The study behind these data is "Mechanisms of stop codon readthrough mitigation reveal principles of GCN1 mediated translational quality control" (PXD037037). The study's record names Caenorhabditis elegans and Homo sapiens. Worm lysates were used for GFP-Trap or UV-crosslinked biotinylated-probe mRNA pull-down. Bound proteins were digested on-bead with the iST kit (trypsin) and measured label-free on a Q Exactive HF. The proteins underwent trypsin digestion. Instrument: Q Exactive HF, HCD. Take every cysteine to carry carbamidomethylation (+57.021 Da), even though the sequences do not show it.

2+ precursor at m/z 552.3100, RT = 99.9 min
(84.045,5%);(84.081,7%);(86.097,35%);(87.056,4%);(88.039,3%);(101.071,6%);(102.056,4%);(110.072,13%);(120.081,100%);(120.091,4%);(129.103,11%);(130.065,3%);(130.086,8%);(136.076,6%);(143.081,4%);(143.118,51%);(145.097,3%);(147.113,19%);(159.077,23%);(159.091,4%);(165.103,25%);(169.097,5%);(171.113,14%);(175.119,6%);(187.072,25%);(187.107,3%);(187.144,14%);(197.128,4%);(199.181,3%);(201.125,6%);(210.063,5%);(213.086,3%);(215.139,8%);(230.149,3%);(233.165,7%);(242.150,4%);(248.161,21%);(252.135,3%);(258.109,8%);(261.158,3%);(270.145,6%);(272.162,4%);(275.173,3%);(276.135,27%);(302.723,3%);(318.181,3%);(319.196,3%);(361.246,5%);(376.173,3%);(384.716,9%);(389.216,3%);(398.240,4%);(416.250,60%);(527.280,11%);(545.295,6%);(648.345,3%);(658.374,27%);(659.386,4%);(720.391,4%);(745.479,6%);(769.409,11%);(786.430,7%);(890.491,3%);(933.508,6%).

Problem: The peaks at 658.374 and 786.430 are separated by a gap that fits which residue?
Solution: Spacing 128.056 -> glutamine (Q), residue mass 128.059.

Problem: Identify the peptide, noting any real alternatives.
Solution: GIFQLEPATK
ID confidence: near certain, 99%

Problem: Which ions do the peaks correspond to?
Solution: 84.045 (imm(E-18)), 84.081 (imm(K-17)), 86.097 (imm(L/I)), 101.071 (imm(Q)), 102.056 (imm(E)), 120.081 (imm(F)), 129.103 (y(1)-18), 130.086 (y(1)-17), 143.118 (a(2)), 147.113 (y(1)), 169.097 (PA internal), 171.113 (b(2)), 230.149 (y(2)-18), 233.165 (IF-28 internal), 242.150 (QL internal), 248.161 (y(2)), 252.135 (PAT-18 internal), 261.158 (IF internal), 270.145 (PAT internal), 276.135 (FQ internal), 318.181 (b(3)), 319.196 (y(3)), 384.716 (y(7)-18^2+), 389.216 (IFQ internal), 398.240 (y(4)-18), 416.250 (y(4)), 527.280 (y(5)-18), 545.295 (y(5)), 658.374 (y(6)), 769.409 (y(7)-17), 786.430 (y(7)), 933.508 (y(8))